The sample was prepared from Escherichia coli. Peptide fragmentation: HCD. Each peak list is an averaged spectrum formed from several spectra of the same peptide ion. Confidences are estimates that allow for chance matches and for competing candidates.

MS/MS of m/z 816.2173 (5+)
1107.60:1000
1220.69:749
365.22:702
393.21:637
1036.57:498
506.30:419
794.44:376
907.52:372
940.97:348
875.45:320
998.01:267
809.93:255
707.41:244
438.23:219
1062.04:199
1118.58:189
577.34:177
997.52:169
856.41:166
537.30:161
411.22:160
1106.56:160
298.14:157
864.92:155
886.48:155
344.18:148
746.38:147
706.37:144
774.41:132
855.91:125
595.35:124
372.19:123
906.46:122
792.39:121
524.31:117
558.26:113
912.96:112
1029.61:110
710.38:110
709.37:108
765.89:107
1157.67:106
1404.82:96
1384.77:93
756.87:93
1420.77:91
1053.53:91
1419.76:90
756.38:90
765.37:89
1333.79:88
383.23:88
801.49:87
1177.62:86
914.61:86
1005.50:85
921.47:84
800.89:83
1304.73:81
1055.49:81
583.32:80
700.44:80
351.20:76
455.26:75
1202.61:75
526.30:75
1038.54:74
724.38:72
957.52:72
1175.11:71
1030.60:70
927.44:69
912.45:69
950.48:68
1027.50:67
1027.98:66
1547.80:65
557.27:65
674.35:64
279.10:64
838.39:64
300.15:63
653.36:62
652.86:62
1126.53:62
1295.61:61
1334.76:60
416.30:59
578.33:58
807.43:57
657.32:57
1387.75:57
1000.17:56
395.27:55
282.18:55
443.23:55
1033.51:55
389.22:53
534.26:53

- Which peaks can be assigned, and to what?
  416.30 = y3 +IKR, 700.44 = y6 +GQV, 801.49 = y7 +T, 1029.61 = y9 +DL, 1157.67 = y10 +Q, 1304.73 = y11 +F, 652.86 = y11++, 1419.76 = y12 +D, 710.38 = y12++, 1547.80 = y13 +Q, 774.41 = y13++, 809.93 = y14++ +A, 875.45 = y15++ +M, 940.97 = y16++ +M, 997.52 = y17++ +I, 1062.04 = y18++ +E, 1118.58 = y19++ +L, 1175.11 = y20++ +L, 1033.51 = y27+++, 389.22 = b3 +QFL, 674.35 = b6 +ADV, 765.37 = b14++, 800.89 = b15++ +A, 864.92 = b16++ +Q, 921.47 = b17++ +L, 506.30 = y9-H2O++, 765.89 = y13-NH3++, 1053.53 = y18-NH3++, 372.19 = b3-NH3, 443.23 = b4-NH3, 557.27 = b5-H2O, 558.26 = b5-NH3, 657.32 = b6-NH3, 756.38 = b14-H2O++, 756.87 = b14-NH3++, 792.39 = b15-NH3++, 855.91 = b16-H2O++, 856.41 = b16-NH3++, 912.45 = b17-H2O++, 912.96 = b17-NH3++, 300.15 = int. LAD, 653.36 = y11++ iso1, 998.01 = y17++ iso1, 1030.60 = y9 iso1, 1420.77 = y12 iso1

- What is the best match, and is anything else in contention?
  QFLADVPAHTSFTNAQLLEIMMAQDFQDLTGQVIKR (firm, 99%)

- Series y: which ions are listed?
  y3, y6, y7, y9, y10, y11, y12, y13, y14, y15, y16, y17, y18, y19, y20 and y27.